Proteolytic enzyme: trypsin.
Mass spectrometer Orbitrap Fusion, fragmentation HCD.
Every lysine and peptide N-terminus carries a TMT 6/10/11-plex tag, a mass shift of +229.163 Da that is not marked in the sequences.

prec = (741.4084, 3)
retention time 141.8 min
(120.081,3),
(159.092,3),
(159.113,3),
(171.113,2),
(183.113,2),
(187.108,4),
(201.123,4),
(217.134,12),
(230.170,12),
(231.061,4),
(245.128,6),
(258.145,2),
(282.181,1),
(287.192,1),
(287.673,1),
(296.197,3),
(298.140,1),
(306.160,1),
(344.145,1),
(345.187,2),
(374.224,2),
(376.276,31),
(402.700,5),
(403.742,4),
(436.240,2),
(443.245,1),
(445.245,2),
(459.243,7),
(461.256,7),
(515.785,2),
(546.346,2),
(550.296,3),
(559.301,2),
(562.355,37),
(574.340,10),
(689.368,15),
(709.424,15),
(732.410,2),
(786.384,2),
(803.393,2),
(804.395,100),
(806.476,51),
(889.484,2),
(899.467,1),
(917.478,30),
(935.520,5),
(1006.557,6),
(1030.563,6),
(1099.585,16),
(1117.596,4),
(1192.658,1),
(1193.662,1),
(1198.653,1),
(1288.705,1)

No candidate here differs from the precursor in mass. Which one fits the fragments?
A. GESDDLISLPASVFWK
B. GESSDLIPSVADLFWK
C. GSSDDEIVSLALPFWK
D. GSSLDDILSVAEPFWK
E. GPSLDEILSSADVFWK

Choice D, GSSLDDILSVAEPFWK. Tally of matched b and y ions: 4 for A, 4 for B, 8 for C, 17 for D and 4 for E.

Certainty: 99%
Interpreted peaks:
ion	m/z
y1	376.276
y2	562.355
y3	709.424
y4	806.476
y4^2+	403.742
y5	935.520
y6	1006.557
y8	1192.658
b1	287.192
b2	374.224
b3	461.256
b4	574.340
b5	689.368
b6	804.395
b7	917.478
b8	1030.563
b9	1117.596
y9-NH3	1288.705
b3-H2O	443.245
b6-H2O	786.384
b7-H2O	899.467
b9-H2O	1099.585
b10-H2O	1198.653
a4	546.346
a7	889.484
internal-SV-CO	159.113
internal-VA	171.113
internal-SL-H2O	183.113
internal-SV	187.108
internal-SL	201.123
internal-PF-CO	217.134
internal-DD	231.061
internal-PF	245.128
internal-SVA	258.145
internal-AEP	298.140
internal-LDD	344.145
immonium F	120.081
immonium W	159.092
tag ion	230.170
y8 13C	1193.662